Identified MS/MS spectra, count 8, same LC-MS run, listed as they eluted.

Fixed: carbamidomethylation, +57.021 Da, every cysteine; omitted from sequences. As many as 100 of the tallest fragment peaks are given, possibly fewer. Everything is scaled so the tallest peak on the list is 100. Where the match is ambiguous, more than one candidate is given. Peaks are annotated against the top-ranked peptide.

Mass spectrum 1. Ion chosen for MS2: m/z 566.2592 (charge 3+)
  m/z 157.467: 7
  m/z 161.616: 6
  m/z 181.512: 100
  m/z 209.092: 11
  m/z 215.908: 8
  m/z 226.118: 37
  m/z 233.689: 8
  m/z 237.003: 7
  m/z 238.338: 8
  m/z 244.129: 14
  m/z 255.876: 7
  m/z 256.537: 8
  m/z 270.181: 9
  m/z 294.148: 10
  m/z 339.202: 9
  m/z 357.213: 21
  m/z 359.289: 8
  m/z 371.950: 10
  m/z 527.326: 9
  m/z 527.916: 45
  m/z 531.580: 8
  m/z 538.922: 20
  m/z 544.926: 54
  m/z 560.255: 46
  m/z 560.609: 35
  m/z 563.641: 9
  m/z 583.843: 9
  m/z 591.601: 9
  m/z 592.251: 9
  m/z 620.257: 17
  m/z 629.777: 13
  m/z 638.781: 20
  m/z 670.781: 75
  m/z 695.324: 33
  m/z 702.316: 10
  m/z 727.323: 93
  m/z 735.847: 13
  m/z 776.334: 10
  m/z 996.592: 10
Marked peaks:
- y2, 294.148
- y9^2, 620.257
- y10^2, 670.781
- y11^2, 727.323
- y12^3, 527.916
- b2, 244.129
- b3, 357.213
- b11^2, 702.316
- y10-64^2, 638.781
- y11-64^2, 695.324
- b2-18, 226.118
- b3-18, 339.202
- precursor-64^3, 544.926
- precursor-18^3, 560.255
Best hit: DKLTEQCRNEEM[+15.9949]K
Confidence in the match: very likely, 90%
Lower-ranked matches: none
Formula: C66H113N21O27S2
Monoisotopic mass: 1695.7556 Da
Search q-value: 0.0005
Protein's organism: Chlamydomonas reinhardtii

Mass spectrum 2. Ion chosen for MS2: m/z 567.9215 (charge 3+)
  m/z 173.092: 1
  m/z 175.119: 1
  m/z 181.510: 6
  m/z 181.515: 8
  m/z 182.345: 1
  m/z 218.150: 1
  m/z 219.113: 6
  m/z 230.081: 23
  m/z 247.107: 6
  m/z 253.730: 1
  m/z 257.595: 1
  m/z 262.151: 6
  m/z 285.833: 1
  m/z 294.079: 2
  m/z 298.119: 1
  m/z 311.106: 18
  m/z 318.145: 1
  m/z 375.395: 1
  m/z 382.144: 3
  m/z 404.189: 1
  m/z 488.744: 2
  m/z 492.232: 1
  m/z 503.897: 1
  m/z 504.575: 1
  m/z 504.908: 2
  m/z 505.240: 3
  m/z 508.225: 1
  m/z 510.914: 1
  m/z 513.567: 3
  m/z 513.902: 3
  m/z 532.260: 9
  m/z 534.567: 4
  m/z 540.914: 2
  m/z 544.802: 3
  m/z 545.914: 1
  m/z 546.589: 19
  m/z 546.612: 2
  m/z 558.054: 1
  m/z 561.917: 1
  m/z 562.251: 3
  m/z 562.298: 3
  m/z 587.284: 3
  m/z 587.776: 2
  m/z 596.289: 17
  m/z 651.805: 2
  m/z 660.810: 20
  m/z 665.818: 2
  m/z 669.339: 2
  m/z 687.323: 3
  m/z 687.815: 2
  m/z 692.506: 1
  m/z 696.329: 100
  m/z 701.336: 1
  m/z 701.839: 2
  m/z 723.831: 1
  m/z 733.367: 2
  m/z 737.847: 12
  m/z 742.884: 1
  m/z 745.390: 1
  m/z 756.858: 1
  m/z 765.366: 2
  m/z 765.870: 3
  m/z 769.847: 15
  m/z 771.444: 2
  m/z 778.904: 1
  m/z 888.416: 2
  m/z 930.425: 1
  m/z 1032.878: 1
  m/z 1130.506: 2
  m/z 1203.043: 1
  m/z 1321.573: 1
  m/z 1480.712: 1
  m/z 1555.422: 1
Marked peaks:
- y1, 175.119
- y2, 262.151
- y8^2, 488.744
- y9^2, 532.260
- y10^2, 596.289
- y11^2, 660.810
- y12^2, 696.329
- y13^2, 769.847
- y13^3, 513.567
- b2, 311.106
- b3, 382.144
- y7-17, 888.416
- y10-18^2, 587.284
- y10-17^2, 587.776
- y11-18^2, 651.805
- y12-18^2, 687.323
- y12-17^2, 687.815
- y13-64^2, 737.847
- b2-64, 247.107
- b3-64, 318.145
- precursor-64^3, 546.589
- precursor-18^3, 561.917
- precursor-17^3, 562.251
- internal AT, 173.092
- y13^3 13C, 513.902
Best hit: YM[+15.9949]AEQSATQERESR
Confidence in the match: near certain, 99%
Lower-ranked matches: none
Formula: C67H108N22O28S
Monoisotopic mass: 1700.7424 Da
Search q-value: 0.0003
Protein's organism: Chlamydomonas reinhardtii

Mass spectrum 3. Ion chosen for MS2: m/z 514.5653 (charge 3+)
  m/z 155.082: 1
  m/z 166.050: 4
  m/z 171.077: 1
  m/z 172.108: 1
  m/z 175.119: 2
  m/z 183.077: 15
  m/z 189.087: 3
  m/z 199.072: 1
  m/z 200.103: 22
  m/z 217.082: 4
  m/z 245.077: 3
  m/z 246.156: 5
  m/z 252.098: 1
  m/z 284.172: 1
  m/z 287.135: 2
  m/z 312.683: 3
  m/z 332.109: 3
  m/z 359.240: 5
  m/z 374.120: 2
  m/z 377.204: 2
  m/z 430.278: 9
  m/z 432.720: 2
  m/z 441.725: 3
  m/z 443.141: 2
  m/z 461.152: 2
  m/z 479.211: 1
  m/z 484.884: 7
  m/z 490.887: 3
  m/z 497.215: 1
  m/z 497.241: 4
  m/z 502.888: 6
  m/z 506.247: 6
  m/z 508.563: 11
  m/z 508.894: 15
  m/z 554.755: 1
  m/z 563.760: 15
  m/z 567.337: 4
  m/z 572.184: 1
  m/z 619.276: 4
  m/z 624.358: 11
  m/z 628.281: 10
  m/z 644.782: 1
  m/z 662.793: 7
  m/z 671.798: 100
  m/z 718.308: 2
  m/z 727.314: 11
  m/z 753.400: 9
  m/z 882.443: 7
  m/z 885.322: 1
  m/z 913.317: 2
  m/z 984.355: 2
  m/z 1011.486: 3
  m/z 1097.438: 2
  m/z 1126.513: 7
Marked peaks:
- y1, 175.119
- y2, 246.156
- y3, 359.240
- y4, 430.278
- y5, 567.337
- y5^2, 284.172
- y6, 624.358
- y6^2, 312.683
- y7, 753.400
- y7^2, 377.204
- y8, 882.443
- y8^2, 441.725
- y9, 1011.486
- y9^2, 506.247
- y10, 1126.513
- y10^2, 563.760
- y11^2, 628.281
- y12^2, 671.798
- y13^3, 490.887
- b2, 200.103
- b3, 287.135
- y8-18^2, 432.720
- y9-18^2, 497.241
- y10-18^2, 554.755
- y11-18^2, 619.276
- y12-18^2, 662.793
- y13-17^2, 727.314
- b2-17, 183.077
- a2, 172.108
- precursor-18^3, 508.563
- precursor-17^3, 508.894
- internal SE-28, 189.087
- internal SE-18, 199.072
- internal SE, 217.082
- internal ED, 245.077
- internal SED, 332.109
- internal EDE, 374.120
- internal SEDE, 461.152
Best hit: AQSEDEEEGHAIAR
Confidence in the match: near certain, 99%
Lower-ranked matches: none
Formula: C61H96N20O27
Monoisotopic mass: 1540.6754 Da
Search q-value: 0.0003
Protein's organism: Chlamydomonas reinhardtii

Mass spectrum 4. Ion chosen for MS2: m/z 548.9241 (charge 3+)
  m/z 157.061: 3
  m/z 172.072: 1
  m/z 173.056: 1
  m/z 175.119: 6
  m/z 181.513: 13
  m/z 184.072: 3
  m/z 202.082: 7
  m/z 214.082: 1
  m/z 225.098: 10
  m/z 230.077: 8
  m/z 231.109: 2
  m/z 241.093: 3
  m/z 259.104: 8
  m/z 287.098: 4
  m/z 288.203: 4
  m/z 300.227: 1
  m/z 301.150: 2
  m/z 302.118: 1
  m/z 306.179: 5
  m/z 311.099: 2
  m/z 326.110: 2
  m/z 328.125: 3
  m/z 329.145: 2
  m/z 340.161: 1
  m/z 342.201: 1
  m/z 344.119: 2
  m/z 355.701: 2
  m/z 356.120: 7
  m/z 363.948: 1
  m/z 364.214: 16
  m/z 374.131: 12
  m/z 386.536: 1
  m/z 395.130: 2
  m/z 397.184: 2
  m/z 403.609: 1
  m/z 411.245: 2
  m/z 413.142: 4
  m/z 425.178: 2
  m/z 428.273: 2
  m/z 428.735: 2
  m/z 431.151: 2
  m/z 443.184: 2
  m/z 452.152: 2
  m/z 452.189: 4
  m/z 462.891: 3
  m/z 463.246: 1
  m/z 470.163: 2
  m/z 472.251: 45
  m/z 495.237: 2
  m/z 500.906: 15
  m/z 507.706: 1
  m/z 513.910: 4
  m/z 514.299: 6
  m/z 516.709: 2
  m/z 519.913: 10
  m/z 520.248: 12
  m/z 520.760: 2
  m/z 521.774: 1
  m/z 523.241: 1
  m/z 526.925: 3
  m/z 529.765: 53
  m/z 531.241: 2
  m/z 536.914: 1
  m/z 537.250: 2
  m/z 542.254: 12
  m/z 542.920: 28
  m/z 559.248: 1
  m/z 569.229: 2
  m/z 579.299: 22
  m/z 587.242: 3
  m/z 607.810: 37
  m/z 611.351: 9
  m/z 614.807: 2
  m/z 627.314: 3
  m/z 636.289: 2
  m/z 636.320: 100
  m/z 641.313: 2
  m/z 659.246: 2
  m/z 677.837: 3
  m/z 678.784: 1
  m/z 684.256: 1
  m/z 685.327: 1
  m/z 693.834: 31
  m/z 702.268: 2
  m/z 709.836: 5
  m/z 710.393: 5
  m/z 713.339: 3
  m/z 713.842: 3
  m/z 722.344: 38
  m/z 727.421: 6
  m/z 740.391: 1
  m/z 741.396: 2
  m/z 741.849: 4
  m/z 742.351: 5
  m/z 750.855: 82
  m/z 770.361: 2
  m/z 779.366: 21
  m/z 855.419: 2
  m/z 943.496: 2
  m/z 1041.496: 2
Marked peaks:
- y1, 175.119
- y3, 428.273
- y6, 727.421
- y6^2, 364.214
- y7^2, 428.735
- y8, 943.496
- y8^2, 472.251
- y9^2, 529.765
- y10^2, 579.299
- y11^2, 607.810
- y12^2, 636.320
- y13^2, 693.834
- y14^2, 722.344
- y15^2, 750.855
- y15^3, 500.906
- y16^2, 779.366
- y16^3, 519.913
- b3, 202.082
- b4, 259.104
- b5, 374.131
- b6, 431.151
- b8, 587.242
- b9, 702.268
- y3-17, 411.245
- y6-17, 710.393
- y6-17^2, 355.701
- y8-18^2, 463.246
- y9-17, 1041.496
- y9-18^2, 520.760
- y12-18^2, 627.314
- y14-18^2, 713.339
- y15-18^2, 741.849
- y16-18^2, 770.361
- b3-18, 184.072
- b4-18, 241.093
- b5-18, 356.120
- b6-18, 413.142
- b7-18, 470.163
- b8-18, 569.229
- b9-18, 684.256
- a4, 231.109
- a8, 559.248
- precursor-18^3, 542.920
- internal GGG, 172.072
- internal GD, 173.056
- internal GGD, 230.077
- internal GGGD, 287.098
- internal DGGV, 329.145
- y16^3 13C, 520.248
- y14-18^2 13C, 713.842
- y15-18^2 13C, 742.351
Best hit: SGGGDGGVDSEPTTPRR
Confidence in the match: near certain, 99%
Lower-ranked matches: none
Formula: C64H105N23O28
Monoisotopic mass: 1643.7499 Da
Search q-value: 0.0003
Protein's organism: Chlamydomonas reinhardtii
Likely also present: SHTM[+15.9949]EGKDEPPELR (3+), giving b2 225.098, y2 288.203, y4 514.299, y5 611.351, b6 659.246, y6 740.391, y7 855.419

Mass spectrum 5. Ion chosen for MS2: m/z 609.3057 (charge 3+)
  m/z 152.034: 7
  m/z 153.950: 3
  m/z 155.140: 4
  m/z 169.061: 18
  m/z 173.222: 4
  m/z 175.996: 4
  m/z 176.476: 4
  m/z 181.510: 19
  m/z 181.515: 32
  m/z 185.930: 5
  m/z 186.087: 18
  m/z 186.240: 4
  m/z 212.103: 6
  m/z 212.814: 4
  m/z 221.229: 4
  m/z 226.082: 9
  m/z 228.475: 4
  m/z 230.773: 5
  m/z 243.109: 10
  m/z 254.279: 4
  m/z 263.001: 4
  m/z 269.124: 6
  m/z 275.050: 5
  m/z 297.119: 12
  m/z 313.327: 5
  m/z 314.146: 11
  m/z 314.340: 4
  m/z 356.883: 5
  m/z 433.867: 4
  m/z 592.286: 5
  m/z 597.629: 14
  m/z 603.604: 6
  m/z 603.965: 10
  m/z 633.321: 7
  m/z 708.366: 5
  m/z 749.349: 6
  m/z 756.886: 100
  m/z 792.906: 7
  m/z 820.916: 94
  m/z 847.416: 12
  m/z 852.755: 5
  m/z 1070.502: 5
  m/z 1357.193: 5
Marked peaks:
- y5, 633.321
- y7, 847.416
- y12^2, 708.366
- y13^2, 756.886
- y15^2, 820.916
- b2, 186.087
- b3, 243.109
- b4, 314.146
- b2-17, 169.061
- b3-17, 226.082
- b4-17, 297.119
Best hit: GQGAPSREPVVDQETQK
Confidence in the match: very likely, 90%
Lower-ranked matches: none
Formula: C75H124N24O29
Monoisotopic mass: 1824.8966 Da
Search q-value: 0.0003
Protein's organism: Chlamydomonas reinhardtii

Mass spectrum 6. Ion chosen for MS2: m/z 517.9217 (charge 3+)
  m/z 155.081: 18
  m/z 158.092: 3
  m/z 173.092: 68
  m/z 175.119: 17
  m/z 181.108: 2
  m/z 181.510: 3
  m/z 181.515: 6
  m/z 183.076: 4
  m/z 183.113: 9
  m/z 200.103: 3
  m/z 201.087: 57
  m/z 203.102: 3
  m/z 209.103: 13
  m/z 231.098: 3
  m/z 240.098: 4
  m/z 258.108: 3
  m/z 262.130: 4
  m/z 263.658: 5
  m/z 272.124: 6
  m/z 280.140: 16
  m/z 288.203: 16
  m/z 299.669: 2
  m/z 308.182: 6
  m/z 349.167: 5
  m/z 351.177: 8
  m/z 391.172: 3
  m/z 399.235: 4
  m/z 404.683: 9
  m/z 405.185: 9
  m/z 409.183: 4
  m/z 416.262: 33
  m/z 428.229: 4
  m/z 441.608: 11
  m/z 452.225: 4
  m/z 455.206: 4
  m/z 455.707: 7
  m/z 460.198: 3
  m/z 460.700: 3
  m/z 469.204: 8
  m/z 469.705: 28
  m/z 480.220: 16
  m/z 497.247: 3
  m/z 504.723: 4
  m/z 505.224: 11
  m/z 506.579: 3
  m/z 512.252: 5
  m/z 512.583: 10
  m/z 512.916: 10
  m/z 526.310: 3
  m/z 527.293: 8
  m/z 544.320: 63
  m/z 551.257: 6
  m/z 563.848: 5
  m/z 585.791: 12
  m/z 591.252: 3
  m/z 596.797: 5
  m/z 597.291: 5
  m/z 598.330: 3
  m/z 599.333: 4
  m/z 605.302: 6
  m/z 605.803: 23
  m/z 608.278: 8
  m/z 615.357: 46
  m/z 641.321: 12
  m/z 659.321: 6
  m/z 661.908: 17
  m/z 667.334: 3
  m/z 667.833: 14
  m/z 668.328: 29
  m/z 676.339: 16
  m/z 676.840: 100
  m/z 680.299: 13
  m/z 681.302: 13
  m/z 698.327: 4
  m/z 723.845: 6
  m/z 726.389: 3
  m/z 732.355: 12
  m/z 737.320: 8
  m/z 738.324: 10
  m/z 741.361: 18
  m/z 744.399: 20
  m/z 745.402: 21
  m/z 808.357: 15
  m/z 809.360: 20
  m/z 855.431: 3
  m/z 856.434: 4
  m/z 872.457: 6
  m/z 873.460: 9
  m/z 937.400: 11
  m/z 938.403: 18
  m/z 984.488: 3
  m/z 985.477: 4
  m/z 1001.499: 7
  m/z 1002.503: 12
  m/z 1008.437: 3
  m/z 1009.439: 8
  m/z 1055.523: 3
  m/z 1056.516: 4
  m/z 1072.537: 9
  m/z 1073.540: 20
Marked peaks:
- y1, 175.119
- y2, 288.203
- y3, 416.262
- y4, 544.320
- y5, 615.357
- y5^2, 308.182
- y6, 744.399
- y7, 872.457
- y8, 1001.499
- y9, 1072.537
- y10^2, 605.302
- y12^2, 676.339
- b2, 201.087
- b3, 272.124
- b5, 480.220
- b6, 551.257
- b7, 680.299
- b8, 808.357
- b8^2, 404.683
- b9, 937.400
- b9^2, 469.204
- b10, 1008.437
- b10^2, 504.723
- y1-17, 158.092
- y3-17, 399.235
- y4-18, 526.310
- y4-17, 527.293
- y5-17, 598.330
- y5-17^2, 299.669
- y6-18, 726.389
- y7-17, 855.431
- y12-18^2, 667.334
- b2-18, 183.076
- b9-18^2, 460.198
- a2, 173.092
- a5, 452.225
- internal AH-28, 181.108
- internal AQ, 200.103
- internal AH, 209.103
- internal EQ-18, 240.098
- internal EQ, 258.108
- internal AAH, 280.140
- internal AAHA, 351.177
- internal EAAH, 409.183
- b8^2 13C, 405.185
Best hit: AEAAHAEQEAQQLR
Confidence in the match: near certain, 99%
Lower-ranked matches: none
Formula: C63H102N22O24
Monoisotopic mass: 1550.7437 Da
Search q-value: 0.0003
Protein's organism: Chlamydomonas reinhardtii

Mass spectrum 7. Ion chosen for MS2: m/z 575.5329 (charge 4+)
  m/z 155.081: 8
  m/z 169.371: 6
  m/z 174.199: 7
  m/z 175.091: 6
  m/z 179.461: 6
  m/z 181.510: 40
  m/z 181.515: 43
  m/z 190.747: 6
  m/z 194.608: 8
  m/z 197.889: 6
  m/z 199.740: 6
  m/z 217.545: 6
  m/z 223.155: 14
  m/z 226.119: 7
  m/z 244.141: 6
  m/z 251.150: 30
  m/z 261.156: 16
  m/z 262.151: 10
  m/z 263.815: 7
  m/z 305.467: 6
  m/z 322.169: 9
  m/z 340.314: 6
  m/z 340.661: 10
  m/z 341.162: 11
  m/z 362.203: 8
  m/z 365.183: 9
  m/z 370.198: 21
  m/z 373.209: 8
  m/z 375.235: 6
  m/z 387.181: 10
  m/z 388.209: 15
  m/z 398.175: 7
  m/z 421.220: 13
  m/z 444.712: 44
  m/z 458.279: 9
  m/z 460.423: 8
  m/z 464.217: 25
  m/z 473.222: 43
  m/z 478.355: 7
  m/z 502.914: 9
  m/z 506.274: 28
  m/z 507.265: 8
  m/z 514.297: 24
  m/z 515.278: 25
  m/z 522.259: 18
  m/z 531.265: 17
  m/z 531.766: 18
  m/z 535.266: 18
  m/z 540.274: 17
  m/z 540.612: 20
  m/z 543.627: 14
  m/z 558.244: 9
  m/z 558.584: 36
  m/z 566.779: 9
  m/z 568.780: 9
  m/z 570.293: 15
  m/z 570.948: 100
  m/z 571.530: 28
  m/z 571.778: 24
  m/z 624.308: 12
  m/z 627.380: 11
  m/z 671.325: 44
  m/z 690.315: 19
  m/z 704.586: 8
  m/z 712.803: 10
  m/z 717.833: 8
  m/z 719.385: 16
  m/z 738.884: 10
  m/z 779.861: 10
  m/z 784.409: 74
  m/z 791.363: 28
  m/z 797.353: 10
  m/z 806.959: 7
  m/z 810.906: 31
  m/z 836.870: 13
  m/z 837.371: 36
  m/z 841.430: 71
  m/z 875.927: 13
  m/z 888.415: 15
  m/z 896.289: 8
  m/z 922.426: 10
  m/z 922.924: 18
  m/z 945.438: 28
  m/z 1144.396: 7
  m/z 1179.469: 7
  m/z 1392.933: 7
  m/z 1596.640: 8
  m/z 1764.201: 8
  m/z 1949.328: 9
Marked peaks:
- y2, 261.156
- y5, 514.297
- y6, 627.380
- b2, 251.150
- b3, 388.209
- b3^2, 194.608
- b5^2, 340.661
- b6^2, 398.175
- b13^2, 836.870
- b13^3, 558.244
- b3-18, 370.198
- a2, 223.155
Best hit: HIHYEDENTRYVDIGPVNK
Confidence in the match: very likely, 90%
Lower-ranked matches: none
Formula: C101H151N29O33
Monoisotopic mass: 2298.1029 Da
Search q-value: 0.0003
Protein's organism: Chlamydomonas reinhardtii

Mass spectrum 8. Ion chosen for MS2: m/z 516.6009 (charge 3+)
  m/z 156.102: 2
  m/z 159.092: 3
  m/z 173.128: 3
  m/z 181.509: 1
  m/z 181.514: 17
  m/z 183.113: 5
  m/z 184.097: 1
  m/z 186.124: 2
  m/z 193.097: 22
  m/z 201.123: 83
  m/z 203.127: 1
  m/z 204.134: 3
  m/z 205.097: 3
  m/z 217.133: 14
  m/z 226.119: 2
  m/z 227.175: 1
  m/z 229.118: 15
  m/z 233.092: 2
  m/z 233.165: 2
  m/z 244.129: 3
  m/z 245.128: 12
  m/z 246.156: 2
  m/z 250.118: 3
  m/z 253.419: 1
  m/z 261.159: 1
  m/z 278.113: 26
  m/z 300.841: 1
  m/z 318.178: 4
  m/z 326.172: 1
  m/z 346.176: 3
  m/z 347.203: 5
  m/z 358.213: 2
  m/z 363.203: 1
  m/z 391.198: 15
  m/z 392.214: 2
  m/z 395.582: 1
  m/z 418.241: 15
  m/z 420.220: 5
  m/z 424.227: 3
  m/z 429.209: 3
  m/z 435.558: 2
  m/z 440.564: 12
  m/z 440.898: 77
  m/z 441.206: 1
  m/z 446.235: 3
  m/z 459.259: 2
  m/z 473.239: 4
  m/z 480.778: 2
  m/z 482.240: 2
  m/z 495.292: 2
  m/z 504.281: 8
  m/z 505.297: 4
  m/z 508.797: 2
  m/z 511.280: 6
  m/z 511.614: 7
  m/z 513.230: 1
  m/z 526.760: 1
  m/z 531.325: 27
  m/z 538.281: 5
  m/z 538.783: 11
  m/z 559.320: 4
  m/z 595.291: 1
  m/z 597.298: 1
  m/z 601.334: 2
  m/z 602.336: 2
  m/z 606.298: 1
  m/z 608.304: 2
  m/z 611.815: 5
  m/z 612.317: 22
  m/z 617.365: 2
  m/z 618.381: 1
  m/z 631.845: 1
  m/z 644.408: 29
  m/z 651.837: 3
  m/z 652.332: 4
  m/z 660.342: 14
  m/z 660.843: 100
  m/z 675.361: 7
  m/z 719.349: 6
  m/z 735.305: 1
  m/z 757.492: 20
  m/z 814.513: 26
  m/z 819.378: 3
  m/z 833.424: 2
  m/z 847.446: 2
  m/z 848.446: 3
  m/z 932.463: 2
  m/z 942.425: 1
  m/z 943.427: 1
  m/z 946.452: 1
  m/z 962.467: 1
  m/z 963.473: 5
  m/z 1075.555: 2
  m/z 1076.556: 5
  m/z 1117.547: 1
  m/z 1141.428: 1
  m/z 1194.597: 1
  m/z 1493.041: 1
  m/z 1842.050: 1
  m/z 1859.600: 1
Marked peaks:
- y2, 204.134
- y3, 318.178
- y4, 446.235
- y5, 559.320
- y6, 719.349
- y7, 847.446
- y7^2, 424.227
- y8, 962.467
- y9, 1075.555
- y9^2, 538.281
- y10^2, 611.815
- y11^2, 660.342
- y11^3, 440.564
- b2, 229.118
- b3, 326.172
- b4, 473.239
- y2-18, 186.124
- y4-17, 429.209
- a2, 201.123
- internal LPF, 358.213
- internal FLDK, 504.281
- internal PFLDK, 601.334
Best hit: DLPFLDKCIQNGK
Confidence in the match: near certain, 99%
Lower-ranked matches: none
Formula: C68H110N18O21S
Monoisotopic mass: 1546.7814 Da
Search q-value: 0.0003
Protein's organism: Chlamydomonas reinhardtii

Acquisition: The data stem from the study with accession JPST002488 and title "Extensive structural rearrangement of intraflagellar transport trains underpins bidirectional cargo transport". The sample under study is from Chlamydomonas reinhardtii. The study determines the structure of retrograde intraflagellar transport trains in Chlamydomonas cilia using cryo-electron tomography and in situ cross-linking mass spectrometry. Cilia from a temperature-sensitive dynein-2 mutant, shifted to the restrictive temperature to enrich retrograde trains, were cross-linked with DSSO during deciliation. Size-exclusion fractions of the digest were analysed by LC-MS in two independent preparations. Conditions of this sample: strain: CC-4422 (dhc1b-3, mt+); genotype: dhc1b-3 temperature-sensitive dynein-2 heavy chain mutant; material: cilia; treatment: 34 °C for 10 hours, in situ DSSO cross-linking; medium: Tris-acetate-phosphate (TAP); extract: DSSO cross-linked peptides, size exclusion chromatography fraction; fraction: SEC B12. The protease used was trypsin. Instrument for these spectra: Orbitrap Eclipse.